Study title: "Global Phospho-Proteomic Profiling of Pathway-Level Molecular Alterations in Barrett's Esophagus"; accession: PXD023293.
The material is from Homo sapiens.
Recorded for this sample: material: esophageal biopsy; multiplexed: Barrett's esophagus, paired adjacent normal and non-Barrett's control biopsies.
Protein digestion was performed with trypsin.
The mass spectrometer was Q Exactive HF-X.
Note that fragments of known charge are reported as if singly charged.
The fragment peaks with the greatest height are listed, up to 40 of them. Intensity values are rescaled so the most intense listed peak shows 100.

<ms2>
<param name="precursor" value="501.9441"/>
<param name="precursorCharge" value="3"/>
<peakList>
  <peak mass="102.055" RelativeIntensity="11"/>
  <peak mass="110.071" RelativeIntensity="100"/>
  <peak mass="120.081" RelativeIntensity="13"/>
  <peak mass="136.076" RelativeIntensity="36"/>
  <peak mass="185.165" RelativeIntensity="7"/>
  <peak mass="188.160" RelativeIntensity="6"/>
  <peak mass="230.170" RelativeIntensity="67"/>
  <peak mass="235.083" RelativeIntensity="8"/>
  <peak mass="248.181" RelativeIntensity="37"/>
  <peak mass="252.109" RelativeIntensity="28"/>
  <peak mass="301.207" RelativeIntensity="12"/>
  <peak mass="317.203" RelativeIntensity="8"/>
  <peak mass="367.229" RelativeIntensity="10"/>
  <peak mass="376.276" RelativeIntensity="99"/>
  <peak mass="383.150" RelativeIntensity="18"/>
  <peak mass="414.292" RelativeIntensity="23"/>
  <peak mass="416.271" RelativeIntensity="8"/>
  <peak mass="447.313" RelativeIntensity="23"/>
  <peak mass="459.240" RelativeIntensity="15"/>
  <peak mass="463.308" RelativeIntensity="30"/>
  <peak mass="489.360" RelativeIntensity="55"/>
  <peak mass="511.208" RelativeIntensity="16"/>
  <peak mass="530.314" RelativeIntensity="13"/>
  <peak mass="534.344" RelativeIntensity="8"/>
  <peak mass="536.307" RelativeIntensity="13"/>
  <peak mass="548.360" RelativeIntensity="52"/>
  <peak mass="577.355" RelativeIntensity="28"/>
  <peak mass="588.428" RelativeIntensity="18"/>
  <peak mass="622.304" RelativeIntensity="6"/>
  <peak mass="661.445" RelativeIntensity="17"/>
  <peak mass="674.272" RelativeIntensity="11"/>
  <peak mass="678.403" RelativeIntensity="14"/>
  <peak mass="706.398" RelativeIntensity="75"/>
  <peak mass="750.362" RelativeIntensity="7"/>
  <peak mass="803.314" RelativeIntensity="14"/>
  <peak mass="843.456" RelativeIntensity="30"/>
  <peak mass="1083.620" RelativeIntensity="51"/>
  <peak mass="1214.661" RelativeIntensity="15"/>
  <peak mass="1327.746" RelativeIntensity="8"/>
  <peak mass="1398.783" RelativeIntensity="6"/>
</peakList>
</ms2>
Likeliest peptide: NHMQYEIVIK[TMT6plex]
Probability correct: 0.99
Molecular formula: C65[13C]4H111N16[15N]O18S; Theoretical neutral mass: 1502.8118 Da; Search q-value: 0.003; Source protein: Inter-alpha-trypsin inhibitor heavy chain H1 (ITIH1, P19827); Residues: 171-180; Protein's organism: Homo sapiens; Order not shown by the fragments: N1-H2
Assigned peaks: 102.055 imm(E), 110.071 imm(H), 136.076 imm(Y), 230.170 cleaved tag, 235.083 b2-NH3, 252.109 b2, 376.276 y1, 383.150 b3, 489.360 y2, 511.208 b4, 588.428 y3, 674.272 b5, 803.314 b6